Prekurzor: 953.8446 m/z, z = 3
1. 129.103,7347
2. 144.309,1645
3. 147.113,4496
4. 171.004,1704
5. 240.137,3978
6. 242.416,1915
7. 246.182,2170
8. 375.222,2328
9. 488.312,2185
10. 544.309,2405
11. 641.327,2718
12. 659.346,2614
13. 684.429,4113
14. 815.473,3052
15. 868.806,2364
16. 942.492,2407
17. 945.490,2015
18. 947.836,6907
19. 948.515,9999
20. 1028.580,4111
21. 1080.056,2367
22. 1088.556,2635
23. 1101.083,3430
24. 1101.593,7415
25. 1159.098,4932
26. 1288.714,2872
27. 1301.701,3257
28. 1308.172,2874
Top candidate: EKTGKDPLEVFEQAMKNVMPVLEVK
Posterior probability: 90%
Modified residues: none
Elemental formula: C127H211N31O39S2
Explained intensity: 65%
Backbone bonds with an ion: 10 of 24
Neutral mass: 2858.512 Da
Stretches of unproven order: E1-K2, T3-K5, P7-K16, N17-V18, P20-V21
Identified fragments:
* 129.103 = y1-18
* 147.113 = y1
* 240.137 = b2-18
* 246.182 = y2
* 375.222 = y3
* 488.312 = y4
* 544.309 = b5
* 641.327 = b6-18
* 659.346 = b6
* 684.429 = y6
* 815.473 = y7
* 947.836 = p-18^3+
* 1028.580 = y9
* 1088.556 = b19^2+
* 1101.083 = y19^2+
* 1101.593 = y19^2+ isotope
* 1301.701 = y23^2+

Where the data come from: The specimen is from Desulfofundulus sp. TPOSR. Experimental condition: strain: TPOSR (DSM 110707); genome: GCF_011393055.1; material: cells; treatment: lactate (20 mM) as electron donor; time: mid-exponential phase. Protein cleavage by trypsin. The spectra come from Orbitrap Exploris 480, and fragmentation was by HCD.